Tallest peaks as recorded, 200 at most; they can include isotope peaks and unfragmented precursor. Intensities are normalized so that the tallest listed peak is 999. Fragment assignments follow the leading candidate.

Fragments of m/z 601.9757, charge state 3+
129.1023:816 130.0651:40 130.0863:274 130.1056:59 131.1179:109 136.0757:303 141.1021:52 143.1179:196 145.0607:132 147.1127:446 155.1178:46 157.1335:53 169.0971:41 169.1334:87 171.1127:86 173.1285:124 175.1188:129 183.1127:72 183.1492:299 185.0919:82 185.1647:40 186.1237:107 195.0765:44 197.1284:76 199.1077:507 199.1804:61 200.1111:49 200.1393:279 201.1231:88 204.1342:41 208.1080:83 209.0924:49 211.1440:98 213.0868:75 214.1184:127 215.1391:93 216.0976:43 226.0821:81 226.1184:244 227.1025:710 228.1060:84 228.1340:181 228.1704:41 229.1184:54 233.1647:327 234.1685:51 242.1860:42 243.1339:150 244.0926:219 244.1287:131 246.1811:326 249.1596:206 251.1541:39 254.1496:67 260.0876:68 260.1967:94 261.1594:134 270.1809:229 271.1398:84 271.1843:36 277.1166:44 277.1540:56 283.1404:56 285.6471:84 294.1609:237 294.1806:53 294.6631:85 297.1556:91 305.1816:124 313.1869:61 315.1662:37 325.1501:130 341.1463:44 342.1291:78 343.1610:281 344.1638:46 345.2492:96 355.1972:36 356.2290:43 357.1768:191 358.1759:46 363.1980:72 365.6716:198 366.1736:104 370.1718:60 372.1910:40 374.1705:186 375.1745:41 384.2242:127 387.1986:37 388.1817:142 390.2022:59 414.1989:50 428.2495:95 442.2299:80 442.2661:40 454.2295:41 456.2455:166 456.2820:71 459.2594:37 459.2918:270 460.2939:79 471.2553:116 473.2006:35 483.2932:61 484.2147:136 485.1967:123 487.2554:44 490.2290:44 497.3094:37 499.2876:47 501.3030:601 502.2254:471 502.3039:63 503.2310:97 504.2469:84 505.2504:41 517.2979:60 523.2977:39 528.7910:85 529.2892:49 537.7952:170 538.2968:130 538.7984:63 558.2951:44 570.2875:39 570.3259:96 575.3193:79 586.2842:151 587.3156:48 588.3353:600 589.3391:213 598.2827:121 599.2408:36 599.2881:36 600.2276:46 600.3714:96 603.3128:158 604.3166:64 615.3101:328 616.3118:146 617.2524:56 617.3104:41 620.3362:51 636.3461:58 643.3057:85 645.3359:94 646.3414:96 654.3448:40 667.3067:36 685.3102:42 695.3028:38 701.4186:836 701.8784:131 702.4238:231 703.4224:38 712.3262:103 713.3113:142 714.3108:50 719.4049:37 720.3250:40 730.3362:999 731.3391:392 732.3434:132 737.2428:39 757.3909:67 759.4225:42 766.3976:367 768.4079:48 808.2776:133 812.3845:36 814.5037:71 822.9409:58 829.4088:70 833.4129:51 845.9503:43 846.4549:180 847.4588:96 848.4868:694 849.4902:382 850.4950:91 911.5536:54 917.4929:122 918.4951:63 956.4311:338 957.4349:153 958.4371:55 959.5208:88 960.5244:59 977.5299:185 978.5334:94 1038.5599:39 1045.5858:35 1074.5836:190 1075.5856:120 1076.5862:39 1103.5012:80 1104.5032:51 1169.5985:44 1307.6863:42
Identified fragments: 147.1127 is y1 +K, 246.1811 is y2 +V, 345.2492 is y3 +V, 173.1285 is y3(2+), 459.2918 is y4 +N, 588.3353 is y5 +E, 701.4186 is y6 +I, 848.4868 is y7 +F, 977.5299 is y8 +E, 1074.5836 is y9 +P, 537.7952 is y9(2+), 145.0607 is b2 +SG, 260.0876 is b3 +D, 388.1817 is b4 +K, 502.2254 is b5 +N, 615.3101 is b6 +I, 730.3362 is b7 +D, 365.6716 is b7(2+), 414.1989 is b8(2+) +P, 956.4311 is b9 +E, 1103.5012 is b10 +F, 829.4088 is b15(2+), 129.1023 is y1-H2O, 130.0863 is y1-NH3, 228.1704 is y2-H2O, 442.2661 is y4-NH3, 570.3259 is y5-H2O, 959.5208 is y8-H2O, 528.7910 is y9-H2O(2+), 370.1718 is b4-H2O, 484.2147 is b5-H2O, 485.1967 is b5-NH3, 598.2827 is b6-NH3, 712.3262 is b7-H2O, 713.3113 is b7-NH3, 587.3156 is a6, 185.0919 is internal DP-CO, 186.1237 is internal NV-CO, 199.1077 is internal PE-CO, 200.1393 is internal NI-CO, 201.1231 is internal ID-CO, 209.0924 is internal PE-H2O, 213.0868 is internal DP, 214.1184 is internal NV, 215.1391 is internal IE-CO, 216.0976 is internal EN-CO, 226.0821 is internal EN-H2O, 227.1025 is internal PE, 228.1340 is internal NI, 229.1184 is internal ID, 233.1647 is internal FI-CO, 243.1339 is internal IE, 244.0926 is internal EN, 244.1287 is internal DK, 261.1594 is internal FI, 277.1166 is internal EF, 313.1869 is internal NVV, 342.1291 is internal DPE, 343.1610 is internal NID, 356.2290 is internal KNI, 357.1768 is internal IEN, 372.1910 is internal EFI-H2O, 374.1705 is internal PEF, 390.2022 is internal EFI, 442.2299 is internal ENVV, 456.2455 is internal IENV, 471.2553 is internal DKNI, 487.2554 is internal PEFI, 504.2469 is internal FIEN, 130.1056 is y1-H2O+i, 200.1111 is internal PE-CO+i, 228.1060 is internal PE+i, 234.1685 is internal FI-CO+i, 344.1638 is internal NID+i, 366.1736 is b7(2+)+i, 375.1745 is internal PEF+i, 460.2939 is y4+i, 503.2310 is b5+i, 505.2504 is internal FIEN+i, 529.2892 is y9-H2O(2+)+i, 538.2968 is y9(2+)+i, 538.7984 is y9(2+)+2i, 589.3391 is y5+i, 599.2881 is b6-NH3+i, 616.3118 is b6+i, 617.3104 is b6+2i, 702.4238 is y6+i, 703.4224 is y6+2i, 714.3108 is b7-NH3+i, 731.3391 is b7+i, 732.3434 is b7+2i, 849.4902 is y7+i, 850.4950 is y7+2i, 957.4349 is b9+i, 958.4371 is b9+2i, 960.5244 is y8-H2O+i, 978.5334 is y8+i, 1075.5856 is y9+i, 1076.5862 is y9+2i, 1104.5032 is b10+i
Possible sequences:
1. SGDKNIDPEFIENVVK | 99%
Chemical formula: C79H126N20O28; Calculated monoisotopic mass: 1802.9050 Da; Mass error: +0.1 ppm; Matched intensity: 66%; Bond coverage: 14 of 15; Protein's organism: Aliivibrio salmonicida; Precursor neutral mass: 1802.905 Da

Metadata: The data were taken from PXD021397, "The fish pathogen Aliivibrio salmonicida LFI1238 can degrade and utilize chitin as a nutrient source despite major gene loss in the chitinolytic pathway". Species of origin: Aliivibrio salmonicida LFI1238. Recorded for this sample: strain: LFI1238; medium: minimal medium with 1% beta-chitin as sole carbon source; time: mid-exponential phase. Proteins were proteolysed with trypsin. Instrument and fragmentation method: Q Exactive, HCD.